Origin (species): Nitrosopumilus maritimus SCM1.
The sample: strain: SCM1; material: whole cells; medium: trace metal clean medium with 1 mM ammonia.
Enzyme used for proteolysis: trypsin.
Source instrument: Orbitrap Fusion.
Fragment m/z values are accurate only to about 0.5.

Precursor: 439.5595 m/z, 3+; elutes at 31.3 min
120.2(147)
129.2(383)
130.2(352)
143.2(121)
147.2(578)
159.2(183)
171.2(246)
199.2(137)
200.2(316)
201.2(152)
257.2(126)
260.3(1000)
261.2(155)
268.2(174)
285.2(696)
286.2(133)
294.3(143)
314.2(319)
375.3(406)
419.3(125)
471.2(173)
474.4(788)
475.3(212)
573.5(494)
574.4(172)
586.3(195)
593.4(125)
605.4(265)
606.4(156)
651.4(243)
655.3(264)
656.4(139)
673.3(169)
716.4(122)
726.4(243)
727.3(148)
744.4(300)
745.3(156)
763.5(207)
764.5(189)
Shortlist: {"FHWDSAVVDIK": "confident"}
Theoretical neutral mass: 1315.6561 Da | Error: +0.4 ppm | Intensity explained: 67% | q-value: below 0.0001 | Source protein: Thioredoxin reductase (Nmar_0672, A9A479) | Position in protein: 220-230 | Taxon: Nitrosopumilus maritimus | Observed mass: 1315.657 Da | Residues whose order the peaks leave open: F1-H2
Peak identities:
- 120.2: Imm-F
- 129.2: y(1)-H2O
- 143.2: b(2)²⁺
- 147.2: y(1)
- 159.2: Imm-W
- 257.2: a(2)
- 260.3: y(2)
- 285.2: b(2)
- 375.3: y(3)
- 471.2: b(3)
- 474.4: y(4)
- 475.3: y(4)+i
- 573.5: y(5)
- 574.4: y(5)+i
- 586.3: b(4)
- 655.3: b(5)-H2O
- 656.4: b(5)-H2O+i
- 673.3: b(5)
- 726.4: b(6)-H2O
- 727.3: b(6)-H2O+i
- 744.4: b(6)
- 745.3: b(6)+i